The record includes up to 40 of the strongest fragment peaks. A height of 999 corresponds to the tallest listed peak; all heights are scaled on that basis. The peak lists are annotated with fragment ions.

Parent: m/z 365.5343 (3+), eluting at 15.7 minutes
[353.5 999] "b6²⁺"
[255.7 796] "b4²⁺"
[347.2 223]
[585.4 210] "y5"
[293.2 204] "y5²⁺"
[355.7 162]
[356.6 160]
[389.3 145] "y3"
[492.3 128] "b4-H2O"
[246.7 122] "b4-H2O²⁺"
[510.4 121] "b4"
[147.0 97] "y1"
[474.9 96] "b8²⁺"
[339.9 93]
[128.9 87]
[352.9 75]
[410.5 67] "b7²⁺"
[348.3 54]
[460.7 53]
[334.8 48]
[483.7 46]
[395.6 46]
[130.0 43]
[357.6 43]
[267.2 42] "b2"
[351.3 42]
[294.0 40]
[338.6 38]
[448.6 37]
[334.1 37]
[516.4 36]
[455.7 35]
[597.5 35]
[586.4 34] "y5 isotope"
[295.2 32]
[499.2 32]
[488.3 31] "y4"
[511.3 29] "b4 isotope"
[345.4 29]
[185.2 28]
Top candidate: HEKDPVLEK, near certain
Chemical formula: C48H79N13O16; Monoisotopic mass: 1093.5768 Da; Precursor error: +3.9 ppm; Intensity explained: 67%; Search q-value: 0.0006; Source protein: Envoplakin (EVPL, Q92817); Residues: 1320-1328; Taxon: Homo sapiens; Precursor neutral mass: 1093.581 Da; Residues whose order the peaks leave open: H1-E2, K3-D4

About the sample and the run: Origin (species): Homo sapiens. The sample: strain: ABC-1; material: cells; health: lung adenocarcinoma. The enzyme used for digestion was trypsin. Acquisition details: instrument LTQ Orbitrap, fragmentation CID. Fragments were measured at unit resolution, so match them within 0.5 m/z.